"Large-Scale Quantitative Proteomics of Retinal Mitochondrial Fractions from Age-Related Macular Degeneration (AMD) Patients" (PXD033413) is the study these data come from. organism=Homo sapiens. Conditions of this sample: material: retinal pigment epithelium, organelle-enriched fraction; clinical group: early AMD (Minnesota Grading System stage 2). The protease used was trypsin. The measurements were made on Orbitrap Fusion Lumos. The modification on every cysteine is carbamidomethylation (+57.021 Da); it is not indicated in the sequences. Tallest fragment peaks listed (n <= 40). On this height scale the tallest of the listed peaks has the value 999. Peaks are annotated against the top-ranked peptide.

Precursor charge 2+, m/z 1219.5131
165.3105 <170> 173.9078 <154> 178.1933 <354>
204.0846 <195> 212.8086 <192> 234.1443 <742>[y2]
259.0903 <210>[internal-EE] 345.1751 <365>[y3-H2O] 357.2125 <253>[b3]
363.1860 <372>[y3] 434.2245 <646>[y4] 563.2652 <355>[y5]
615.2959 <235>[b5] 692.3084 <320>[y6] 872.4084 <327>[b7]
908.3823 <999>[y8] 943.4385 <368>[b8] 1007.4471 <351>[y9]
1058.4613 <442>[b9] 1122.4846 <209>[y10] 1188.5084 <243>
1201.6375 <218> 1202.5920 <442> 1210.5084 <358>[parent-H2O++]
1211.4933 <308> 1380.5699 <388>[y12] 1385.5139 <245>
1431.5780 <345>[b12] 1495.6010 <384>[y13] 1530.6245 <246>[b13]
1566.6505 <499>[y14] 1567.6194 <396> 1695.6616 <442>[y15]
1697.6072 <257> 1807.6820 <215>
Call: KVEEEQEADEEDVSEEEAESK - near certain, 99%
Modified residues: none | Precursor error: -1.0 ppm | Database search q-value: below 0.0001 | Organism: Homo sapiens